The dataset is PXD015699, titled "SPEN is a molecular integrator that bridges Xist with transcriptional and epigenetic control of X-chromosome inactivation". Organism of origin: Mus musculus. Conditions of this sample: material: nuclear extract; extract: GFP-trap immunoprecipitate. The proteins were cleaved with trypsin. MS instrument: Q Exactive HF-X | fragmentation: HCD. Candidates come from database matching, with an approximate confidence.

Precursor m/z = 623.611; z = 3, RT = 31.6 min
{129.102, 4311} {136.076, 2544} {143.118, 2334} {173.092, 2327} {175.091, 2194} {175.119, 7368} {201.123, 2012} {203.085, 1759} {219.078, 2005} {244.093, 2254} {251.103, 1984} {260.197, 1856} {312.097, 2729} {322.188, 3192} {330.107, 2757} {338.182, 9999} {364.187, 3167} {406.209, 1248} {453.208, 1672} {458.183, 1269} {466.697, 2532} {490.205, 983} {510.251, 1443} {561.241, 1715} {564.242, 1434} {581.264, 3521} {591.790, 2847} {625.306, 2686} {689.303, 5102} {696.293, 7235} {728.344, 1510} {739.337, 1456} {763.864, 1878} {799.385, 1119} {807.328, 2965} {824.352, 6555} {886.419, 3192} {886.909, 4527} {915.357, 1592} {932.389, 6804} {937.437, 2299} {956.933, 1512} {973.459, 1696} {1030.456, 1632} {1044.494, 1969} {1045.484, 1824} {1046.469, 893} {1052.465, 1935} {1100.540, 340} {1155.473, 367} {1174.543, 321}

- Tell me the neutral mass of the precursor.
  Taking the proton mass 1.00728 off the m/z and then multiplying by 3 gives 1867.811 Da.

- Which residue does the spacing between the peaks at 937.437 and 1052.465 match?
  Difference 115.028, in line with aspartate (D) (residue mass 115.027).

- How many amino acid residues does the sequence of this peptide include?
  Length: 15 residues.

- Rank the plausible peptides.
  #1 MSRDAQQDLQDQDYR (99%)

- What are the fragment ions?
  136.076 Imm-Y | 175.119 y_1 | 219.078 b_2 | 244.093 internal QD | 338.182 y_2 | 453.208 y_3 | 458.183 b_8-NH3²⁺ | 466.697 b_8²⁺ | 490.205 b_4 | 561.241 b_5 | 564.242 y_4-NH3 | 581.264 y_4 | 689.303 b_6 | 696.293 y_5 | 807.328 y_6-NH3 | 824.352 y_6 | 915.357 b_8-NH3 | 932.389 b_8 | 937.437 y_7 | 1052.465 y_8

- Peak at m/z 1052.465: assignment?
  Peak m/z 1052.465 -> y_8: the last 8 residues (DLQDQDYR), charge 1+.